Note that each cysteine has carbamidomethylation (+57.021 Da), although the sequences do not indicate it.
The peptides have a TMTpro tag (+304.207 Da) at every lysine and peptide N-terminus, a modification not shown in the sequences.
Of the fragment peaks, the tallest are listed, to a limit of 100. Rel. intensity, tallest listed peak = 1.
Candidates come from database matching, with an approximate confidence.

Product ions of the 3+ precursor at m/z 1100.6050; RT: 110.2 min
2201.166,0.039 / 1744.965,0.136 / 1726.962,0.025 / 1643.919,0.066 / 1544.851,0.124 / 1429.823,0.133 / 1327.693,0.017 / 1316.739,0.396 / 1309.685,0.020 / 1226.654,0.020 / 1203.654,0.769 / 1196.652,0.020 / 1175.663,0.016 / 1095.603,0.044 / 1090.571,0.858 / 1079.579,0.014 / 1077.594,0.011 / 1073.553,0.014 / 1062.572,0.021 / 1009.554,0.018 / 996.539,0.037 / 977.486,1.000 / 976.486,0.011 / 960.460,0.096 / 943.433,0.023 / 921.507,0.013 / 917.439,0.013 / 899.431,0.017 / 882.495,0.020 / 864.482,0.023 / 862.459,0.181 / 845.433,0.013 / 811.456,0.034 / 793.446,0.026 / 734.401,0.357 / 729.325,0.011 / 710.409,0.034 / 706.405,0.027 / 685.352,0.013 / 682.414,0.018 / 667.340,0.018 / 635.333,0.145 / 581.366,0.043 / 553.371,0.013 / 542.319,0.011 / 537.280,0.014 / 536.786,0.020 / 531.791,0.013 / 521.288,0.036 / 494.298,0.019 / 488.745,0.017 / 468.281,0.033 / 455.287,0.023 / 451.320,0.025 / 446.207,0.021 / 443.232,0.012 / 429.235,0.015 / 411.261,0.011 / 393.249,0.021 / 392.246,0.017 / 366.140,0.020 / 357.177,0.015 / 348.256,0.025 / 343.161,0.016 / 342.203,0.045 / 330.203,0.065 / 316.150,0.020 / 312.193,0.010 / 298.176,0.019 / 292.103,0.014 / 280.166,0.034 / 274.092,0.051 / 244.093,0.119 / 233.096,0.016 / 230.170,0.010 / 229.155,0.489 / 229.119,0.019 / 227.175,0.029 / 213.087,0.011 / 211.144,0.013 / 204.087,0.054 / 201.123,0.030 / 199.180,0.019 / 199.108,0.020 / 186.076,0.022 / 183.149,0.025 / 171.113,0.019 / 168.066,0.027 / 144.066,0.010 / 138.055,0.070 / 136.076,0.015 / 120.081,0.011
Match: SENVQDLLLLDVTPLSLGIETAGGVMTPL
Certainty: 0.99
Molecular formula: C140[13C]7H248N32[15N]2O48S
Intensity explained: 84%
Bonds covered: 15 of 28
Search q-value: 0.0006
Source protein: Heat shock-related 70 kDa protein 2 (Hspa2, P14659)
Location: 388-416
Precursor neutral mass: 3298.793 Da
Termini: one end was not made by the enzyme
Order not shown by the fragments: P14-M26, P28-L29
Assigned peaks: y2 229.155, y3 330.203, b1 392.246, b2 521.288, b3 635.333, b4 734.401, b5 862.459, b6 977.486, b7 1090.571, b8 1203.654, b9 1316.739, b10 1429.823, b11 1544.851, b12 1643.919, b13 1744.965, y2-18 211.144, y3-18 312.193, y4-18 443.232, y14-18 1327.693, b5-17 845.433, b6-17 960.460, b7-17 1073.553, b13-18 1726.962, a4 706.405, a7 1062.572, a8 1175.663, int(LG) 171.113, int(TP) 199.108, int(LL-28) 199.180, int(VT) 201.123, int(LL) 227.175, int(DL) 229.119, int(MT) 233.096, int(EN) 244.093, int(VTP-18) 280.166, int(VTP) 298.176, int(DVT) 316.150, int(DLL) 342.203, int(ENV) 343.161, int(QDL) 357.177, int(VTPL) 411.261, int(LDVT) 429.235, int(DLLL) 455.287, int(PLSLG) 468.281, int(PLSLGI) 581.366

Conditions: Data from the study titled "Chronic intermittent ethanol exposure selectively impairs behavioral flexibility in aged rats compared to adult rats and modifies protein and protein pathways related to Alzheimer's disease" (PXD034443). Taxonomy: Rattus norvegicus. Protease used: trypsin. These spectra were measured on Q Exactive HF.